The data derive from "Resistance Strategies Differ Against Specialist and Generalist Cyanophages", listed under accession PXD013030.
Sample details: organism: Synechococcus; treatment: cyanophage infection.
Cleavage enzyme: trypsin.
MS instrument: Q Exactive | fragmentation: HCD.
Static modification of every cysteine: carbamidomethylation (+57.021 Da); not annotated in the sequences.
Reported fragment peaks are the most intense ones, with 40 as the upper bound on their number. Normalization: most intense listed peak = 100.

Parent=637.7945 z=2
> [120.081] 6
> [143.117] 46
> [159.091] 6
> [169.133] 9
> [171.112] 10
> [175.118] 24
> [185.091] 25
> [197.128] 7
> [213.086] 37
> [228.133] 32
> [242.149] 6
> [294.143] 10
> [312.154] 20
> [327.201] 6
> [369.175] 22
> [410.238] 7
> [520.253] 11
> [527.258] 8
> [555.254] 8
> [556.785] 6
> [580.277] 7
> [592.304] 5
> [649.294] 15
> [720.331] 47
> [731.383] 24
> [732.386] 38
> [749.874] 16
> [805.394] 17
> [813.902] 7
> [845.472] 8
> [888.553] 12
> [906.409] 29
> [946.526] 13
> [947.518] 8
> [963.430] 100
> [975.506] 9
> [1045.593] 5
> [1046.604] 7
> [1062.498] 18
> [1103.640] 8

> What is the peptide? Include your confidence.
DPVGWAEVMDR (firm, 99%)

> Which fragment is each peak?
159.091 (imm(W)), 169.133 (int PV-CO), 175.118 (y1), 185.091 (a2), 197.128 (int PV), 213.086 (b2), 294.143 (b3-H2O), 312.154 (b3), 369.175 (b4), 520.253 (y4), 527.258 (a5), 555.254 (b5), 580.277 (y10 2+), 649.294 (y5), 720.331 (y6), 906.409 (y7), 963.430 (y8), 1062.498 (y9)

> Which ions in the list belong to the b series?
b2, b3, b4 and b5.

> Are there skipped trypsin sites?
No site was missed.